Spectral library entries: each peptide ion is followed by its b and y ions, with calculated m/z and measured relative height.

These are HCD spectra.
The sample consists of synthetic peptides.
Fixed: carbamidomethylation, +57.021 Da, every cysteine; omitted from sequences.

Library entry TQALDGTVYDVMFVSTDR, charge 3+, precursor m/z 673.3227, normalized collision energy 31
(175.119,786) [y1]
(230.114,278) [b2]
(290.146,156) [y2]
(301.151,422) [b3]
(391.194,215) [y3]
(414.235,206) [b4]
(428.205,18) [y7^2]
(478.226,827) [y4]
(529.262,68) [b5]
(577.294,768) [y5]
(687.331,38) [b7]
(724.362,999) [y6]
(745.353,70) [y13^2]
(786.399,213) [b8]
(855.403,643) [y7]
(859.409,15) [y15^2]
(954.471,190) [y8]
(1064.490,196) [b10]
(1069.498,244) [y9]
(1163.558,35) [b11]
(1232.562,161) [y10]
(1331.630,80) [y11]

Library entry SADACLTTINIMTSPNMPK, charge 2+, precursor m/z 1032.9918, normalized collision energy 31
(147.113,336) [y1]
(159.076,202) [b2]
(244.166,110) [y2]
(274.103,126) [b3]
(345.140,153) [b4]
(505.171,86) [b5]
(586.302,213) [y5]
(618.255,227) [b6]
(673.334,332) [y6]
(774.381,262) [y7]
(896.444,430) [y16^2]
(905.422,265) [y8]
(933.435,999) [b9]
(989.476,125) [y18^2]
(1018.506,261) [y9]
(1132.549,415) [y10]
(1245.633,208) [y11]
(1291.602,64) [b12]
(1346.681,244) [y12]
(1447.728,174) [y13]
(1479.682,32) [b14]

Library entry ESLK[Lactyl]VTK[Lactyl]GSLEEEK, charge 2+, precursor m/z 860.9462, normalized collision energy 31
(147.113,185) [y1]
(217.082,132) [b2]
(276.155,117) [y2]
(330.166,116) [b3]
(405.198,99) [y3]
(494.271,67) [b8^2]
(496.251,55) [y8^2]
(530.282,275) [b4]
(534.241,147) [y4]
(546.775,7) [y9^2]
(596.309,34) [y10^2]
(629.350,28) [b5]
(647.325,98) [y5]
(696.367,57) [y11^2]
(730.398,20) [b6]
(734.357,133) [y6]
(752.909,3) [y12^2]
(791.378,580) [y7]
(796.425,9) [y13^2]
(930.514,5) [b7]
(991.494,301) [y8]
(1092.542,999) [y9]
(1191.610,582) [y10]
(1316.694,2) [b11]
(1391.726,190) [y11]
(1504.810,15) [y12]

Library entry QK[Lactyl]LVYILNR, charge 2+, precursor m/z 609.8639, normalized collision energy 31
(175.119,263) [y1]
(289.162,126) [y2]
(329.182,347) [b2]
(339.700,7) [y5^2]
(402.246,351) [y3]
(409.245,8) [b6^2]
(442.266,156) [b3]
(515.330,341) [y4]
(541.334,44) [b4]
(545.835,6) [y8^2]
(678.393,999) [y5]
(704.398,20) [b5]
(777.462,789) [y6]
(890.546,918) [y7]
(930.566,3) [b7]
(1044.609,7) [b8]
(1090.662,82) [y8]

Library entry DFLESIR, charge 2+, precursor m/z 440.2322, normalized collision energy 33
(175.119,223) [y1]
(263.103,233) [b2]
(288.203,54) [y2]
(309.184,5) [y5^2]
(375.235,382) [y3]
(376.187,9) [b3]
(504.278,757) [y4]
(617.362,999) [y5]
(764.430,12) [y6]

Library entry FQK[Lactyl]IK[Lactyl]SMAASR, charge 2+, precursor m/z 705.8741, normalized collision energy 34
(175.119,280) [y1]
(262.151,70) [y2]
(276.134,245) [b2]
(333.188,85) [y3]
(404.225,124) [y4]
(411.711,17) [y7^2]
(468.253,18) [y8^2]
(476.250,504) [b3]
(535.266,125) [y5]
(568.311,54) [y9^2]
(589.334,44) [b4]
(622.298,588) [y6]
(632.340,22) [y10^2]
(822.414,999) [y7]
(935.498,878) [y8]
(1135.614,894) [y9]

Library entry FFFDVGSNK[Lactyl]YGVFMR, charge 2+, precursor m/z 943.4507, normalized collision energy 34
(175.119,501) [y1]
(295.144,482) [b2]
(306.159,60) [y2]
(453.228,181) [y3]
(552.296,64) [y4]
(557.239,113) [b4]
(609.318,251) [y5]
(639.295,64) [b10^2]
(772.381,318) [y6]
(972.497,121) [y7]
(1086.540,188) [y8]
(1173.572,233) [y9]
(1230.594,999) [y10]
(1329.662,262) [y11]
(1444.689,278) [y12]
(1591.757,158) [y13]

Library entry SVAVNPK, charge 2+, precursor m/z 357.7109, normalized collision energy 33
(147.113,303) [y1]
(187.108,110) [b2]
(244.166,999) [y2]
(258.145,14) [b3]
(357.213,92) [b4]
(358.208,247) [y3]
(457.277,177) [y4]

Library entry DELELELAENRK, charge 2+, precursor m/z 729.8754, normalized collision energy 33
(147.113,145) [y1]
(245.077,999) [b2]
(358.161,384) [b3]
(417.257,164) [y3]
(486.777,82) [y8^2]
(487.203,332) [b4]
(546.299,187) [y4]
(551.299,76) [y9^2]
(600.288,61) [b5]
(607.841,101) [y10^2]
(617.337,455) [y5]
(729.330,395) [b6]
(730.421,782) [y6]
(859.463,703) [y7]
(972.547,821) [y8]
(1101.590,384) [y9]
(1214.674,161) [y10]

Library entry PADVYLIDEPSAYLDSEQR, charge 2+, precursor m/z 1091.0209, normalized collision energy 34
(169.097,183) [b2]
(175.119,634) [y1]
(284.124,999) [b3]
(303.178,236) [y2]
(383.193,483) [b4]
(519.252,535) [y4]
(546.256,216) [b5]
(659.340,179) [b6]
(1165.548,246) [y10]
(1294.591,123) [y11]
(1409.618,146) [y12]